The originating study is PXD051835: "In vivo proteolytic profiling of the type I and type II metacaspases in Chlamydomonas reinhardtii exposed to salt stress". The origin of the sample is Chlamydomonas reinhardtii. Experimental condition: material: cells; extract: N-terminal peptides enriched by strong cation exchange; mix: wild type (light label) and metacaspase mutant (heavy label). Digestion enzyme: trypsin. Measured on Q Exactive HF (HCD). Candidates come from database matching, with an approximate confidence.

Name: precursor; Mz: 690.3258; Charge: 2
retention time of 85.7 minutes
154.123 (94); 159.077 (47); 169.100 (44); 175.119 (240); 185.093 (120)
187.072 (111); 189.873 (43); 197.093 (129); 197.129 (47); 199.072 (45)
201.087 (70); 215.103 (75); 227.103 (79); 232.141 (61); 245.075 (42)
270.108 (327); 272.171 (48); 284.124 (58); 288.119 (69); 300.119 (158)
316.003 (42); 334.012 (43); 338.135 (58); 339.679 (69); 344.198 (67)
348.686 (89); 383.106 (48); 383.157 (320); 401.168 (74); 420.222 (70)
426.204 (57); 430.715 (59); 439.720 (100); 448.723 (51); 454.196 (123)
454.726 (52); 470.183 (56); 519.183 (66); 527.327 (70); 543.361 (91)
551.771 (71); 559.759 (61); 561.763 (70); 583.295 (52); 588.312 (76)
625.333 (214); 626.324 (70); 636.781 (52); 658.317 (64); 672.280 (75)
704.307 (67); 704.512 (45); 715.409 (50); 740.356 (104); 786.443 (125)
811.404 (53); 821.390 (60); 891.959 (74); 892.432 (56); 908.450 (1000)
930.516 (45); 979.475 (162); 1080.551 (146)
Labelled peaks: y1 +R = 175.12 | y5 = 625.33 | y6 +D = 740.36 | y7 +A = 811.40 | y8 +P = 908.45 | y8^2 = 454.73 | y9 +A = 979.48 | y10 +T = 1080.55 | b2 +(ac)-AA = 185.09 | b3 +D = 300.12 | b4 +T = 401.17 | b4-18 = 383.16 | b5-18 = 454.20 | internal AD-28 = 159.08 | internal AD = 187.07 | internal ADT-18 = 270.11 | internal PAD = 284.12 | internal ADT = 288.12
Top candidate: (ac)-AADTAPADSLYSR - 99%
Chemical formula: C58H90N16O23; Calculated mass: 1378.6365 Da; Error: +0.4 ppm; Share of listed intensity explained: 54%; Bond coverage: 8 of 12; Protein match: Putative truncated hemoglobin (THB1, A8JAR4); Protein's organism: Chlamydomonas reinhardtii; Neutral mass: 1378.637 Da; Stretches of unproven order: A1-A2, S9-S12